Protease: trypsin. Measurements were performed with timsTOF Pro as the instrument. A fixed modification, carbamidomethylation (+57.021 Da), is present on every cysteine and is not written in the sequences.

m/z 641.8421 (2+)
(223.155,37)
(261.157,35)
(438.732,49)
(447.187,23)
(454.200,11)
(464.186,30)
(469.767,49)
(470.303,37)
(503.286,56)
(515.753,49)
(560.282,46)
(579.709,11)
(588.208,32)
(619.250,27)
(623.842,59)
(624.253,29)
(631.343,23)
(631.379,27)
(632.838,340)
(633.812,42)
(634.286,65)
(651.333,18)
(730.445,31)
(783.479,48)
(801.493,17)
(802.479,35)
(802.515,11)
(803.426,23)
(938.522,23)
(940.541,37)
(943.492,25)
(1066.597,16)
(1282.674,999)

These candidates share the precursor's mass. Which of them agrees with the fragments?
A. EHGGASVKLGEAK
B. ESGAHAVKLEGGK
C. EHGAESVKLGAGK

Candidate B: ESGAHAVKLEGGK.

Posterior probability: 0.99
Interpreted peaks: 261.157 = y3 | 438.732 = b9-NH3(2+) | 464.186 = b5-H2O | 469.767 = y9(2+) | 503.286 = y5 | 560.282 = b12-NH3(2+) | 631.379 = y6 | 632.838 = precursor-H2O(2+) | 634.286 = b7-H2O | 730.445 = y7 | 783.479 = y8-H2O | 801.493 = y8 | 1066.597 = y11 | 1282.674 = precursor